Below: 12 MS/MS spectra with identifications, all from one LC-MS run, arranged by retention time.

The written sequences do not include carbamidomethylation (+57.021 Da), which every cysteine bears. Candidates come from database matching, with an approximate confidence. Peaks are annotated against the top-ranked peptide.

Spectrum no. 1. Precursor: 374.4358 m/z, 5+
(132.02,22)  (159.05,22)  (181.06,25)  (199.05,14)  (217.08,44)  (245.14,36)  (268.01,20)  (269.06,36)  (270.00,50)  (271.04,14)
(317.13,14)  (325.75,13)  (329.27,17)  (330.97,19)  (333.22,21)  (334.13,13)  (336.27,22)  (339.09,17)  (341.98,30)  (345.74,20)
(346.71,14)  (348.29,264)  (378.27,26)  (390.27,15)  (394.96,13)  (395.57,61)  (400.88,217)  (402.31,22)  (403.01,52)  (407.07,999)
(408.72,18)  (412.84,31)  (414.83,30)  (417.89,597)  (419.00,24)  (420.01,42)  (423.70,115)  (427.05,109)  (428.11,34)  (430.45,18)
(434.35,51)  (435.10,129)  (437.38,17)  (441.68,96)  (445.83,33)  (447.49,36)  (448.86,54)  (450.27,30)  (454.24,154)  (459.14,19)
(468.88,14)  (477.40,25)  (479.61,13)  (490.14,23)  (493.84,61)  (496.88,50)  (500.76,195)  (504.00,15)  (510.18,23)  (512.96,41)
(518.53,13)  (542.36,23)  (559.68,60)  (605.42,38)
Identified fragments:
245.14 → b2 +DE
217.08 → a2
Likeliest peptide: DEPVKMRKVKKLVKVA
Certainty: 0.90
Molecular formula: C84H154N24O21S | Theoretical neutral mass: 1867.1441 Da | Explained intensity: 2%

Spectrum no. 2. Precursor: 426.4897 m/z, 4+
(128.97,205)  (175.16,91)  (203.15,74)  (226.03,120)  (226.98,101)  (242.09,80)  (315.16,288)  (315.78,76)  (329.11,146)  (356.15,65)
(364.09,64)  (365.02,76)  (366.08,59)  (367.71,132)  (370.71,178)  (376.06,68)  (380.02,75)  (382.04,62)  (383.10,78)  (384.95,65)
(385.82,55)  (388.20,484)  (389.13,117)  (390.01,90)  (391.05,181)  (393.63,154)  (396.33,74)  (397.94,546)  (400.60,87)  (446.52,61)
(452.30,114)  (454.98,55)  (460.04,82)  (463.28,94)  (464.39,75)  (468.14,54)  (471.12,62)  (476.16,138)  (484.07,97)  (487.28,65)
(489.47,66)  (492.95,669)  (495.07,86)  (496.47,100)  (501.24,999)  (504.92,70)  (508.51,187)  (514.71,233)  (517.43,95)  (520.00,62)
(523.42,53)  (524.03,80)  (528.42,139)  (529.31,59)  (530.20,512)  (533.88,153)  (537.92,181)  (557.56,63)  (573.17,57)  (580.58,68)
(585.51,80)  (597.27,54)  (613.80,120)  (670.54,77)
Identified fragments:
388.20 → y4
492.95 → y9++
329.11 → y9+++
613.80 → y11++ +IK
501.24 → y13+++ +FK
530.20 → y14+++ +S
203.15 → b2 +DS
537.92 → b9++
585.51 → b10-H2O++
175.16 → a2
389.13 → y4 isotope
Likeliest peptide: DSFKIKPEEIKPKSG
Certainty: 0.99
Molecular formula: C77H127N19O24 | Theoretical neutral mass: 1701.9301 Da | Explained intensity: 38%

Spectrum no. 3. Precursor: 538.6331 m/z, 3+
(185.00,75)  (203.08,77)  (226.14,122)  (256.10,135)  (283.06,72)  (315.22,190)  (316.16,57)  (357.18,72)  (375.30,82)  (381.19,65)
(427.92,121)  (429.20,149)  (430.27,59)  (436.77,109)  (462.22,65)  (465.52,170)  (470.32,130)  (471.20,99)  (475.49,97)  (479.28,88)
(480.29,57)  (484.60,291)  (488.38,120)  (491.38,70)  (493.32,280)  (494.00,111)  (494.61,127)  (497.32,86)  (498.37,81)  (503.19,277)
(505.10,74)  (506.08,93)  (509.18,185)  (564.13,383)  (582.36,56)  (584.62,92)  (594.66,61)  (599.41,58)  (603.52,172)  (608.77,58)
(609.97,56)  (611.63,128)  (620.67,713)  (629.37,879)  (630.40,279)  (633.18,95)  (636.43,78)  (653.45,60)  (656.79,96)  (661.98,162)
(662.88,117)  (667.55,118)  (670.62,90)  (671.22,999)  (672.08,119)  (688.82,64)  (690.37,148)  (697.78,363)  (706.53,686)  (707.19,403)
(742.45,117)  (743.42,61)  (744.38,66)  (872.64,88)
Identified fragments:
315.22 → y3 +PKA
429.20 → y4 +N
629.37 → y6 +TV
742.45 → y7 +L
564.13 → y10++ +KQQ
620.67 → y11++ +L
671.22 → y12++ +T
706.53 → y13++ +A
203.08 → b2 +DS
375.30 → b4 +AT
488.38 → b5 +L
744.38 → b7 +KQ
872.64 → b8 +Q
436.77 → b8++
493.32 → b9++ +L
509.18 → b14+++
185.00 → b2-H2O
256.10 → b3-H2O
357.18 → b4-H2O
470.32 → b5-H2O
599.41 → b6-NH3
430.27 → y4 isotope
630.40 → y6 isotope
743.42 → y7 isotope
Likeliest peptide: DSATLKQQLTVNPKA
Certainty: 0.99
Molecular formula: C69H120N20O24 | Theoretical neutral mass: 1612.8784 Da | Explained intensity: 56%

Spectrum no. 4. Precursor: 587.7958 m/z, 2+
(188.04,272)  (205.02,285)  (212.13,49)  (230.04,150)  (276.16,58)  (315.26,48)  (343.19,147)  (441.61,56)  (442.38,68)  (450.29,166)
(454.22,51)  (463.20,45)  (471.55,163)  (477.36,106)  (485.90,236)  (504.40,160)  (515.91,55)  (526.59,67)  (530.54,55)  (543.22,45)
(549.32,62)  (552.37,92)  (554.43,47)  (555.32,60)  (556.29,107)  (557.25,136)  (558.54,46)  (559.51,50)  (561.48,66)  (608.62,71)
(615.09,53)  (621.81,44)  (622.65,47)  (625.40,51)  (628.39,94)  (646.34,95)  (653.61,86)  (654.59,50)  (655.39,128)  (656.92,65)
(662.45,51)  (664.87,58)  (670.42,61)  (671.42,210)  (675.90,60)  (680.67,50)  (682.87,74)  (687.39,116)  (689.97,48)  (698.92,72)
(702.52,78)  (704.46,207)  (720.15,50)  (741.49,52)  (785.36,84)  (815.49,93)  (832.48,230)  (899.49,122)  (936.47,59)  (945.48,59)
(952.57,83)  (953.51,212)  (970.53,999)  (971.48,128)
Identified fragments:
205.02 → y1 +W
276.16 → y2 +A
504.40 → y4 +NN
704.46 → y6 +LS
832.48 → y7 +K
945.48 → y8 +I
230.04 → b2 +DN
343.19 → b3 +I
671.42 → b6 +KLS
785.36 → b7 +N
899.49 → b8 +N
450.29 → b8++
970.53 → b9 +A
485.90 → b9++
687.39 → y6-NH3
815.49 → y7-NH3
212.13 → b2-H2O
454.22 → b4-NH3
952.57 → b9-H2O
953.51 → b9-NH3
315.26 → a3
971.48 → b9 isotope
Likeliest peptide: DNIKLSNNAW
Certainty: 0.99
Molecular formula: C51H79N15O17 | Theoretical neutral mass: 1173.5778 Da | Explained intensity: 56%

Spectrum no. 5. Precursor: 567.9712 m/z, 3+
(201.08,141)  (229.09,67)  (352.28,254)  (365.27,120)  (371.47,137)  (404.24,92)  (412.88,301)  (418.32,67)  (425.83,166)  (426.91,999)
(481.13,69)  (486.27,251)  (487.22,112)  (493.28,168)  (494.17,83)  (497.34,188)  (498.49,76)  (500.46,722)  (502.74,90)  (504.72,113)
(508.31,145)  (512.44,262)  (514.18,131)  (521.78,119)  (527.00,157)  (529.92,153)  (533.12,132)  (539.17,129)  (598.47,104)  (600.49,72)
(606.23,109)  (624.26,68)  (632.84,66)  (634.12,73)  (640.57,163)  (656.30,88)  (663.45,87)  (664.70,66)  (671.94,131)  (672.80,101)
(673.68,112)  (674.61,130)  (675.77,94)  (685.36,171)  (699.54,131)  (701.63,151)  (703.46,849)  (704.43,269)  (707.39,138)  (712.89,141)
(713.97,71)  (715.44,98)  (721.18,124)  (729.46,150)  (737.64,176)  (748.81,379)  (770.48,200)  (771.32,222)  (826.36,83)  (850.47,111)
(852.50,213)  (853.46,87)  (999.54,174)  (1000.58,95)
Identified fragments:
493.28 → y5
606.23 → y6 +L
703.46 → y7 +P
352.28 → y7++
850.47 → y8 +F
425.83 → y8++
671.94 → y12++
737.64 → y13++ +M
529.92 → y14+++ +L
229.09 → b2 +DL
715.44 → b6
852.50 → b7 +H
426.91 → b7++
999.54 → b8 +F
500.46 → b8++
748.81 → b13++
201.08 → a2
404.24 → y4-H2O or b10+++
704.43 → y7 isotope
853.46 → b7 isotope
1000.58 → b8 isotope
Likeliest peptide: DLMKNLHFPLASKTS
Certainty: 0.99
Molecular formula: C76H124N20O22S | Theoretical neutral mass: 1700.8920 Da | Explained intensity: 50%

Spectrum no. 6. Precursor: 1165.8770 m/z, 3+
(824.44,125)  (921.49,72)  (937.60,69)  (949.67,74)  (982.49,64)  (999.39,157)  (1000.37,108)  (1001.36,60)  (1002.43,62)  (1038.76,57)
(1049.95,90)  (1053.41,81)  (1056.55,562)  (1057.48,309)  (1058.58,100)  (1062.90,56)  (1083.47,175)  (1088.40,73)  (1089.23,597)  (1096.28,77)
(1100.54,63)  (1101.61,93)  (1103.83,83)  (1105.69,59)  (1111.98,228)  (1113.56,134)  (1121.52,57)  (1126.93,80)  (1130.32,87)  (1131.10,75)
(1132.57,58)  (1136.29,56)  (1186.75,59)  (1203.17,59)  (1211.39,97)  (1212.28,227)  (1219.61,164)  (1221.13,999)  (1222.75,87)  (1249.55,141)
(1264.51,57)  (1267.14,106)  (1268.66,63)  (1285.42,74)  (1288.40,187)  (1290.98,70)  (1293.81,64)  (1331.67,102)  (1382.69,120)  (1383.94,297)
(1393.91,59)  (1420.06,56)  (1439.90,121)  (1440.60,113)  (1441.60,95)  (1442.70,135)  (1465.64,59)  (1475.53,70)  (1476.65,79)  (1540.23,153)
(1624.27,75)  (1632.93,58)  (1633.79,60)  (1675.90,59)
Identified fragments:
1056.55 → y10
1219.61 → y11 +Y
1089.23 → y29+++
1675.90 → b15
1103.83 → b19++
1439.90 → b25++
1130.32 → b20-H2O++ or b20-NH3++
1382.69 → y25++ or b24++
1057.48 → y10 isotope
Likeliest peptide: DDVNCKGSTSYTISFNKCQAYPNINSINALT
Certainty: 0.90
Molecular formula: C148H231N41O53S2 | Theoretical neutral mass: 3494.6082 Da | Explained intensity: 26%

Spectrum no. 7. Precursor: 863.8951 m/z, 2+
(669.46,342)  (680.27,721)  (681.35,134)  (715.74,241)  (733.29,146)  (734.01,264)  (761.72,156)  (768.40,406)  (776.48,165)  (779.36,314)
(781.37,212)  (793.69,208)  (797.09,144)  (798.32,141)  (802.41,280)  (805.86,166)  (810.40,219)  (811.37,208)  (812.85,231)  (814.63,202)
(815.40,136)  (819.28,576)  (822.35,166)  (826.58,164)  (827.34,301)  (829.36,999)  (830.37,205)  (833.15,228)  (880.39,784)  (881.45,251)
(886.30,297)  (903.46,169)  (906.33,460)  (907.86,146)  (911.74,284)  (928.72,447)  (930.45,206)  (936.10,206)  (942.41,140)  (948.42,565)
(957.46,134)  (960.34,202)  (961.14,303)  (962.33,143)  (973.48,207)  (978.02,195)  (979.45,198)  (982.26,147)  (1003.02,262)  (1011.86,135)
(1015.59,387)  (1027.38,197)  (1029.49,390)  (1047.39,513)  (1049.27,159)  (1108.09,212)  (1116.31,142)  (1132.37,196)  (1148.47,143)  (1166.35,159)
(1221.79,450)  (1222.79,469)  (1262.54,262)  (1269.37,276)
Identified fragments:
680.27 → y6
779.36 → y7 +V
880.39 → y8 +T
979.45 → y9 +V
1262.54 → y12 +GPE
948.42 → b9
1047.39 → b10 +V
1148.47 → b11 +T
829.36 → b8-H2O
930.45 → b9-H2O
1029.49 → b10-H2O
681.35 → y6 isotope
830.37 → b8-H2O isotope
881.45 → y8 isotope
Likeliest peptide: DTFTGPEVTVTGNM[+15.9949]IE
Certainty: 0.90
Molecular formula: C73H115N17O29S | Theoretical neutral mass: 1725.7767 Da | Explained intensity: 32%

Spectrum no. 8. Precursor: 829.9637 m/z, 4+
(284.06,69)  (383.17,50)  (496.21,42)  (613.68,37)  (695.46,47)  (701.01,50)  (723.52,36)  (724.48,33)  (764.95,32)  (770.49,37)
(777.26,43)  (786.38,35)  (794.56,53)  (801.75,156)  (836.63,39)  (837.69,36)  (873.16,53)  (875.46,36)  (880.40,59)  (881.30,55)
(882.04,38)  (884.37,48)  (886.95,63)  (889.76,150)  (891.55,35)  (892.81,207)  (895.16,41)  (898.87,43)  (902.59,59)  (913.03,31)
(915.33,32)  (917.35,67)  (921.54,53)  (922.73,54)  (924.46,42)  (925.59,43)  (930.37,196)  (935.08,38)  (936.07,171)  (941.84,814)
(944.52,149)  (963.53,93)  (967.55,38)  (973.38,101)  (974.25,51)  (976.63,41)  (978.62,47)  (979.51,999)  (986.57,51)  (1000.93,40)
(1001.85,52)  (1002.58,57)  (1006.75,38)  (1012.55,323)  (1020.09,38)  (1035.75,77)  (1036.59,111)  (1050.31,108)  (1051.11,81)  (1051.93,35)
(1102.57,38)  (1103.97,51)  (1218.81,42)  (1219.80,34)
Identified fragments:
917.35 → y8
1102.57 → y10 +GK
944.52 → y17++
1050.31 → y19++ +PN
284.06 → b3 +DPA
383.17 → b4 +V
496.21 → b5 +L
1218.81 → b12
786.38 → y7-NH3
973.38 → y27-NH3+++ or y27-H2O+++
1219.80 → b12 isotope
Likeliest peptide: DPAVLGVPRSLIPNKFLGINLGKNKNGNEIE
Certainty: 0.90
Molecular formula: C148H246N42O44 | Theoretical neutral mass: 3315.8303 Da | Explained intensity: 12%

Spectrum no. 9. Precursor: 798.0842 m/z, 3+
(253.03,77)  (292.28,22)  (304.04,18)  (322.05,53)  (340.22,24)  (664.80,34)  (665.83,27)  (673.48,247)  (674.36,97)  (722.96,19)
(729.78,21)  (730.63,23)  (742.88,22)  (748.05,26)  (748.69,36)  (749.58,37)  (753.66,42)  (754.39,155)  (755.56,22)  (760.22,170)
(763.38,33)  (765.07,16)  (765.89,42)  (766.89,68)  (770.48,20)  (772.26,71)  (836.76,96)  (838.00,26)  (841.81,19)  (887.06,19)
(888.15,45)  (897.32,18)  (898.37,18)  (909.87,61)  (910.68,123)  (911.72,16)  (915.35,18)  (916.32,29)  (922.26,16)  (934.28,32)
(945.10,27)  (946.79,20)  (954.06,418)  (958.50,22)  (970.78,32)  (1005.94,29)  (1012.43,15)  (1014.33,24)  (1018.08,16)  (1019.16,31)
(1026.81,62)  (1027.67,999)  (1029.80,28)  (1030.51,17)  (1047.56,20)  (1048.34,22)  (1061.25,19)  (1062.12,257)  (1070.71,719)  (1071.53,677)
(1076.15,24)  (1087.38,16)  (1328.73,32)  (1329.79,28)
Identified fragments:
673.48 → y12++
836.76 → y15++ +NVI
1070.71 → y19++
760.22 → y20+++ +H
253.03 → b2 +DH
340.22 → b3 +S
934.28 → b8
1047.56 → b9 +I
1328.73 → y12-NH3
322.05 → b3-H2O
916.32 → b8-H2O
754.39 → b20+++ or y20-NH3+++
1329.79 → y12-NH3 isotope
Likeliest peptide: DHSFSFNVIPPRYRLSGLSSL
Certainty: 0.90
Molecular formula: C109H166N30O31 | Theoretical neutral mass: 2391.2335 Da | Explained intensity: 31%

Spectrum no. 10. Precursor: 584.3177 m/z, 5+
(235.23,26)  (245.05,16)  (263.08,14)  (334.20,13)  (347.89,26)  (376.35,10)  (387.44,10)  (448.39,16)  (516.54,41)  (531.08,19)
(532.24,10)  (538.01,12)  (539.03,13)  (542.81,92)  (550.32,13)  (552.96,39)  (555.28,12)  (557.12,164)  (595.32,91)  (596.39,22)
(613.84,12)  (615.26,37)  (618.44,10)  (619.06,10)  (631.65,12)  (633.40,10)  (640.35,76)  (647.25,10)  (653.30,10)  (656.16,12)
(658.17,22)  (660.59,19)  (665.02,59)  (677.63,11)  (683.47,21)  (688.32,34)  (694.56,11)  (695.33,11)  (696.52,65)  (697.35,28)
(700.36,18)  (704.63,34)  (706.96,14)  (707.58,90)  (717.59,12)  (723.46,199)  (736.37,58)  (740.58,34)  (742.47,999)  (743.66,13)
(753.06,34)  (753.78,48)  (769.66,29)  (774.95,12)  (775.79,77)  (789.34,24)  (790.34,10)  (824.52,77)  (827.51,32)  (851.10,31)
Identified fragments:
595.32 → b5
742.47 → b14++
235.23 → a2
723.46 → y20+++ or a7
596.39 → b5 isotope
Likeliest peptide: DFANFVGPVIHQASFNKLKKVLESAAS
Certainty: 0.90
Molecular formula: C134H209N35O38 | Theoretical neutral mass: 2916.5498 Da | Explained intensity: 45%

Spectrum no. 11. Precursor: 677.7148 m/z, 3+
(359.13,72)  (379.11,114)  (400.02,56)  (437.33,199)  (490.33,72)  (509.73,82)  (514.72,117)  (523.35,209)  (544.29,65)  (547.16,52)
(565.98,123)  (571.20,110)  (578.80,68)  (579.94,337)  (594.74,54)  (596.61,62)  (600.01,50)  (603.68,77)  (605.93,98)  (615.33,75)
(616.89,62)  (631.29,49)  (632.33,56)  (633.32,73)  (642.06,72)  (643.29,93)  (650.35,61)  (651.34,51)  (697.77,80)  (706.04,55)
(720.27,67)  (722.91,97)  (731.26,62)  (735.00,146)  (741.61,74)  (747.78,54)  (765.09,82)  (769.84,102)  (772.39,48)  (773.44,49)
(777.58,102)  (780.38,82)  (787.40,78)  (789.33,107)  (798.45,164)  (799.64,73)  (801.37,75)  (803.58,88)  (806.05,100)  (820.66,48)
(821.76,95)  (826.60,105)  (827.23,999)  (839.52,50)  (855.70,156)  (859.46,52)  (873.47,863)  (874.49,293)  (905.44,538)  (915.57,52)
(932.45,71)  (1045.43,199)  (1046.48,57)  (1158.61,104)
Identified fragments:
379.11 → y4
873.47 → y9
437.33 → y9++
643.29 → b6
932.45 → b9 +FAA
1045.43 → b10 +L
523.35 → b10++
1158.61 → b11 +L
579.94 → b11++
777.58 → b15++
827.23 → b16++ +V
855.70 → b17++ +G
905.44 → b18++ +V
772.39 → b7-H2O
773.44 → b7-NH3
544.29 → a5
615.33 → a6
514.72 → b10-NH3++ or b10-H2O++
874.49 → y9 isotope
1046.48 → b10 isotope
Likeliest peptide: DKISQAFAALLPVKAVGVM[+15.9949]G
Certainty: 0.90
Molecular formula: C92H155N23O26S | Theoretical neutral mass: 2030.1234 Da | Explained intensity: 58%

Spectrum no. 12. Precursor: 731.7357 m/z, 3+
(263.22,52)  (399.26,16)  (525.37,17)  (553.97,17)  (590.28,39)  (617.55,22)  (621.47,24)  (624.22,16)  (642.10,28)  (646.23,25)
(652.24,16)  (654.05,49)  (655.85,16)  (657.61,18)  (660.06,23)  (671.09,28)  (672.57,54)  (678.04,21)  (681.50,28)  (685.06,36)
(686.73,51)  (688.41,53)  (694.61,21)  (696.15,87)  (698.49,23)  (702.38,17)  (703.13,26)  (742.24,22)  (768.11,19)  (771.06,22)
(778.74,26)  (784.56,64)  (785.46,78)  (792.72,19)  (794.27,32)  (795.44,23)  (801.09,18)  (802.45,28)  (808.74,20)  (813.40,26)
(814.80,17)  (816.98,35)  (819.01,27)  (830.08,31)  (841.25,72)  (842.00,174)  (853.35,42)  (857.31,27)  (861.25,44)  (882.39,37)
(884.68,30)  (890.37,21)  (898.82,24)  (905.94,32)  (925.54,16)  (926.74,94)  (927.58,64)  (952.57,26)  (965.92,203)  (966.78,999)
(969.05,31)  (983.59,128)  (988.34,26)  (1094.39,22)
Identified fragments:
263.22 → y2 +PF
784.56 → y7
678.04 → y12++
926.74 → y17++
965.92 → b18++
Likeliest peptide: DILGILTLDDPSRVTHALPF
Certainty: 0.90
Molecular formula: C100H161N25O30 | Theoretical neutral mass: 2192.1841 Da | Explained intensity: 13%

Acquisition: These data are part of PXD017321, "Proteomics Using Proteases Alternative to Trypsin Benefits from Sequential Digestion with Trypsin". Organism(s): Schizosaccharomyces pombe OY26. The study compares proteases alternative to trypsin (elastase, AspN, GluC, chymotrypsin, proteinase K), alone or in sequential digestion with trypsin, for protein identification and sequence coverage in fission yeast whole cell lysates. The runs deposited here are replicate digests of one lysate with AspN or GluC. Sample details: strain: oy26; material: whole cell lysate; extract: in-gel digest with AspN. Protease: Asp-N. Peptides were fragmented with CID and the spectra were recorded on LTQ Orbitrap Elite. Fragment tolerance: 0.5 m/z.